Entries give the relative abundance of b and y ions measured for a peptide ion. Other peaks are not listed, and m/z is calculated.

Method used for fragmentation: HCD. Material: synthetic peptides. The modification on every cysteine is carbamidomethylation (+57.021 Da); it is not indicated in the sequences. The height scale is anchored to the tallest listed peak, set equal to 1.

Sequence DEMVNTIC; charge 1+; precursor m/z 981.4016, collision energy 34
179.048 = 0.39 = y1
245.077 = 1.00 = b2
292.133 = 0.26 = y2
376.117 = 0.89 = b3
393.180 = 0.02 = y3
475.186 = 0.21 = b4
507.223 = 0.02 = y4
589.229 = 0.02 = b5
690.276 = 0.07 = b6

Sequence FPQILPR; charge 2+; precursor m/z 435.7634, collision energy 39
175.119 = 0.37 = y1
245.128 = 0.10 = b2
272.172 = 0.44 = y2
362.229 = 0.24 = y6^2
373.187 = 0.04 = b3
385.256 = 0.36 = y3
498.340 = 0.89 = y4
626.398 = 1.00 = y5
723.451 = 0.22 = y6

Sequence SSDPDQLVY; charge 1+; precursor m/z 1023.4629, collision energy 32
182.081 = 0.04 = y1
281.150 = 0.07 = y2
290.098 = 0.20 = b3
387.151 = 0.07 = b4
502.178 = 0.10 = b5
630.237 = 0.78 = b6
734.372 = 0.11 = y6
743.321 = 1.00 = b7
842.389 = 0.24 = b8

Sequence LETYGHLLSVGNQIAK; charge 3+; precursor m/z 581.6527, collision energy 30
147.113 = 0.26 = y1
218.150 = 0.12 = y2
243.134 = 0.58 = b2
331.234 = 0.08 = y3
351.166 = 0.06 = b6^2
407.708 = 0.06 = b7^2
564.266 = 0.06 = b5
590.346 = 0.12 = y11^2
618.857 = 0.16 = y12^2
630.357 = 0.41 = y6
700.388 = 0.12 = y13^2
701.325 = 0.07 = b6
729.425 = 0.20 = y7
750.912 = 1.00 = y14^2
814.409 = 0.14 = b7
815.433 = 0.40 = y15^2
816.457 = 0.59 = y8
929.541 = 0.32 = y9
1042.625 = 0.17 = y10

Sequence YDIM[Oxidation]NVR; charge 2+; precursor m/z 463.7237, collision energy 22
175.119 = 0.14 = y1
268.136 = 0.01 = y4^2
274.187 = 0.05 = y2
279.098 = 0.65 = b2
324.679 = 0.58 = y5^2
382.192 = 0.06 = y6^2
388.230 = 0.27 = y3
392.182 = 0.10 = b3
535.266 = 0.61 = y4
539.217 = 0.08 = b4
648.350 = 1.00 = y5
653.260 = 0.02 = b5
752.328 = 0.03 = b6
763.377 = 0.76 = y6